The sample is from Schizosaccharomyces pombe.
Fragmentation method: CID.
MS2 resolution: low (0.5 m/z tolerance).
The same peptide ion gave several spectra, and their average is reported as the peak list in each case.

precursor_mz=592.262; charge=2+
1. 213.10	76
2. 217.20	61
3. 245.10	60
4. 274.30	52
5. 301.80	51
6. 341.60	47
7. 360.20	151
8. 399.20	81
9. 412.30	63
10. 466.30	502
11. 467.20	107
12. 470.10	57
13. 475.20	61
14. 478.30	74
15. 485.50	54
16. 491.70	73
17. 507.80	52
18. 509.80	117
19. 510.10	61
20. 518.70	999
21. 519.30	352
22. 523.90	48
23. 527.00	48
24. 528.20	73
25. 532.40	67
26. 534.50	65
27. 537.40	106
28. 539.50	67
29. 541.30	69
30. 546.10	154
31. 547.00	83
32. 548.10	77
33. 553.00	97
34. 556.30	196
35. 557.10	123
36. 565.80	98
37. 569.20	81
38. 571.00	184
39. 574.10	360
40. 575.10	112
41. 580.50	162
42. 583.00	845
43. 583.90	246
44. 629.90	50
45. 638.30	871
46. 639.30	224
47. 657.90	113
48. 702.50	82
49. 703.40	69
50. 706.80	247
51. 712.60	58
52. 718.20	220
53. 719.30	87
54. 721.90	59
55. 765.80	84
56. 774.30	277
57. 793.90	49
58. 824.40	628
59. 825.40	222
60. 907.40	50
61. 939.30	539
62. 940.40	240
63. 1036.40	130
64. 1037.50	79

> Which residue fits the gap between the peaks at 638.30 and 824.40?
The residue mass of tryptophan (W) is 186.08, which matches the gap of 186.10.

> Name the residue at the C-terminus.
Arginine (R)

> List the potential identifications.
#1 FPDWGDYQR: 0.99

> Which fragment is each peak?
518.70 (y8 2+), 638.30 (y5), 583.00 (prec-H2O 2+), 824.40 (y6), 939.30 (y7), 466.30 (y3), 940.40 (y7 isotope), 639.30 (y5 isotope), 825.40 (y6 isotope), 718.20 (b6), 546.10 (b4), 360.20 (b3), 1036.40 (y8), 467.20 (y3 isotope), 719.30 (b6 isotope), 1037.50 (y8 isotope), 528.20 (b4-H2O), 217.20 (a2), 245.10 (b2)

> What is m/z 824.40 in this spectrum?
What appears at m/z 824.40 is y6, namely the last 6 residues (WGDYQR), charge 1+.